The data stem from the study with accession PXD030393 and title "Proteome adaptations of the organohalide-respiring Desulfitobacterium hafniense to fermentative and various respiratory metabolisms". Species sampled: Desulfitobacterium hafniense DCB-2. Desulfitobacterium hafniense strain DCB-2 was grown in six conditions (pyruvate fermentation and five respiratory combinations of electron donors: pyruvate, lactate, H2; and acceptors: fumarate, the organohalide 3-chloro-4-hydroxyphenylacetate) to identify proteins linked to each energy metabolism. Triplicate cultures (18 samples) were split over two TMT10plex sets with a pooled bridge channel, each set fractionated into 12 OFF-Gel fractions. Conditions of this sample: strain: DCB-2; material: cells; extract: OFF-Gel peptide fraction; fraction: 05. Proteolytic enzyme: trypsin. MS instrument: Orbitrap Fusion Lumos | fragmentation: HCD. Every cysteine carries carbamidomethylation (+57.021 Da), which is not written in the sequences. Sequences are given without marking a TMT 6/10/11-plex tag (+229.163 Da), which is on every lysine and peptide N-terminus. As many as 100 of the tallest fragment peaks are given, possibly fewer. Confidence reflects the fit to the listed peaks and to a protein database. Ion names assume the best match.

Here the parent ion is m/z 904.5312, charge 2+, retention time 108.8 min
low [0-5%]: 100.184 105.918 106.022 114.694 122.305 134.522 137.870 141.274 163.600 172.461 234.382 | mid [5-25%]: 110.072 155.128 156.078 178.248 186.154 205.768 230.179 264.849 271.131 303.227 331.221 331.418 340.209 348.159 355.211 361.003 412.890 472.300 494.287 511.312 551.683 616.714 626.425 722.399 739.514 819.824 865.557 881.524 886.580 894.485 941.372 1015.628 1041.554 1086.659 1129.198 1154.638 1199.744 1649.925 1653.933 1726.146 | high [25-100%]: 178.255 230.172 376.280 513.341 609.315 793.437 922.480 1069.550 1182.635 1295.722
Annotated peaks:
376.280  y1 +K
513.341  y2 +H
626.425  y3 +I
739.514  y4 +L
886.580  y5 +F
1015.628  y6 +E
1086.659  y7 +A
1199.744  y8 +I
331.221  b1 +T
494.287  b2 +Y
609.315  b3 +D
722.399  b4 +I
793.437  b5 +A
922.480  b6 +E
1069.550  b7 +F
1182.635  b8 +L
1295.722  b9 +I
303.227  a1
894.485  a6
1041.554  a7
1154.638  a8
348.159  int AEF
511.312  int FLIH
110.072  imm H
230.172  whole tag
Likeliest peptide: TYDIAEFLIHK
Estimated confidence: almost certain
PTMs: only the fixed ones | Monoisotopic mass: 1807.0286 Da | Mass error: +10.7 ppm | Matched intensity: 73% | Bond coverage: 10 of 10 | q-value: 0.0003 | From protein: Glycolate oxidase iron-sulfur subunit (Dhaf_4517, B8FWM0) | Neutral mass: 1807.048 Da